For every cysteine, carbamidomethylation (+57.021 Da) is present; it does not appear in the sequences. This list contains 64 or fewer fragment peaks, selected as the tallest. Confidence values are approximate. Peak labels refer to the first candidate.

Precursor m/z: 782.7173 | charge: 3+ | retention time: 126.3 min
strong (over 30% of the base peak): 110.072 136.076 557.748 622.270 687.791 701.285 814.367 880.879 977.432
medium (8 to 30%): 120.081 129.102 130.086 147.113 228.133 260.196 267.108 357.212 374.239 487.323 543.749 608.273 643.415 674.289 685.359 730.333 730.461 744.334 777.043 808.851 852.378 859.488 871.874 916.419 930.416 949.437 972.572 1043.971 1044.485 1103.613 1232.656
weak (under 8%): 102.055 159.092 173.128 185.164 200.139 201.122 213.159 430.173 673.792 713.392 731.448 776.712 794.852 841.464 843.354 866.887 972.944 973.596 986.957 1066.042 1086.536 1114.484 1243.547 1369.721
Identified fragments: 147.113 [y1], 260.196 [y2], 374.239 [y3], 487.323 [y4], 643.415 [y6], 859.488 [y8], 972.572 [y9], 1103.613 [y10], 1232.656 [y11], 1369.721 [y12], 685.359 [y12^2], 701.285 [b6], 814.367 [b7], 977.432 [b8], 1114.484 [b9], 557.748 [b9^2], 622.270 [b10^2], 687.791 [b11^2], 744.334 [b12^2], 808.851 [b13^2], 880.879 [b15^2], 930.416 [b16^2], 986.957 [b17^2], 1043.971 [b18^2], 129.102 [y1-H2O], 130.086 [y1-NH3], 357.212 [y3-NH3], 871.874 [b15-H2O^2], 102.055 [a1], 949.437 [a8], 776.712 [precursor-H2O^3], 777.043 [precursor-NH3^3], 185.164 [VI-CO internal], 200.139 [IN-CO internal], 213.159 [VI internal], 228.133 [IN internal], 267.108 [HE internal], 430.173 [YHE internal], 110.072 [imm. H], 136.076 [imm. Y]
Interpretation: (+27.99)-TREGNDLYHEMIESGVINLK
Estimated probability: 0.25
Competing matches: T(+27.99)REGNDLYHEMIESGVINLK (confidence 0.25); none of these (confidence 0.50)
The doubt is over which residue is modified.
Neutral mass: 2345.130 Da

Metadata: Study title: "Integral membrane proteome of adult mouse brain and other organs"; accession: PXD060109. This one is from Mus musculus. Cleavage enzyme: trypsin.